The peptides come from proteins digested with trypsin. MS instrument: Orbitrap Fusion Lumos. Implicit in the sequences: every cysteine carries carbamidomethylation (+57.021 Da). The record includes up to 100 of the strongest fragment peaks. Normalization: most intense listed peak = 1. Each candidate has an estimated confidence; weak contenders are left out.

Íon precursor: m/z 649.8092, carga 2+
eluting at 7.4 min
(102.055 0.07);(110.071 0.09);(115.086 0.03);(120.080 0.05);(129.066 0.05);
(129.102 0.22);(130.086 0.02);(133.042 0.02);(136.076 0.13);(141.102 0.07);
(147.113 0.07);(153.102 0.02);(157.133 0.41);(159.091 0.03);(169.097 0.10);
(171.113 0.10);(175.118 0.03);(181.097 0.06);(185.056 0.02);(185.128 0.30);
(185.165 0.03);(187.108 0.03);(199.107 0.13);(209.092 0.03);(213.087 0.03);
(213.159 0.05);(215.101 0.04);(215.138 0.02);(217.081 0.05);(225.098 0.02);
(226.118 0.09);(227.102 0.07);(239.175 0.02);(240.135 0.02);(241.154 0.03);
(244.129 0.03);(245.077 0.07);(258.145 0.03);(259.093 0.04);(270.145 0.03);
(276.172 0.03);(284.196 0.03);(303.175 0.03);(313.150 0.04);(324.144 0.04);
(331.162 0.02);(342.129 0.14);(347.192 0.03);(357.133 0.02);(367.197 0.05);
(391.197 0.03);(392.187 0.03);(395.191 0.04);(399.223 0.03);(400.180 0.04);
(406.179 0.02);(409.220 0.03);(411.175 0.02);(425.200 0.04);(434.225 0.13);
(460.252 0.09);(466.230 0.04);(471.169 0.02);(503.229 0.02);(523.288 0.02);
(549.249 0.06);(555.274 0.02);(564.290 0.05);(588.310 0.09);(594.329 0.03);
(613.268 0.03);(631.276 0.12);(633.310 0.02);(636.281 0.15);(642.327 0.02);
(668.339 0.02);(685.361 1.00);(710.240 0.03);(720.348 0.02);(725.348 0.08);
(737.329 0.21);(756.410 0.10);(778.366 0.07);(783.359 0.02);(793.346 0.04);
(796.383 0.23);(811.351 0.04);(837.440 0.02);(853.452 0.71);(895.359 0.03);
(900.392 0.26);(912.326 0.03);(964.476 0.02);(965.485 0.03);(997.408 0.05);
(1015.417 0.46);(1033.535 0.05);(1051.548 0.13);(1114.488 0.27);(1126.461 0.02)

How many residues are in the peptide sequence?
12 residues long.

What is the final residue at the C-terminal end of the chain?
K, that is, lysine.

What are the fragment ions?
y1 +K: 147.113
y3 +AE: 347.192
y4 +S: 434.225
y5 +D: 549.249
y6 +S: 636.281
y7 +T: 737.329
y8 +Y: 900.392
y9 +D: 1015.417
y10 +V: 1114.488
b2 +AL: 185.128
b3 +V: 284.196
b4 +D: 399.223
y1-H2O: 129.102
y1-NH3: 130.086
y2-H2O: 258.145
y9-H2O: 997.408
a2: 157.133
imm(E): 102.055
imm(Y): 136.076

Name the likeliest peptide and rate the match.
1. ALVDYTSDSAEK [0.99]

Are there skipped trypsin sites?
Missed cleavages: none.

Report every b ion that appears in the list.
b2, b3 and b4.

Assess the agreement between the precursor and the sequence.
Calc. m/z 649.8092, error +0.1 ppm.

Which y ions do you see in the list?
y1, y3, y4, y5, y6, y7, y8, y9 and y10.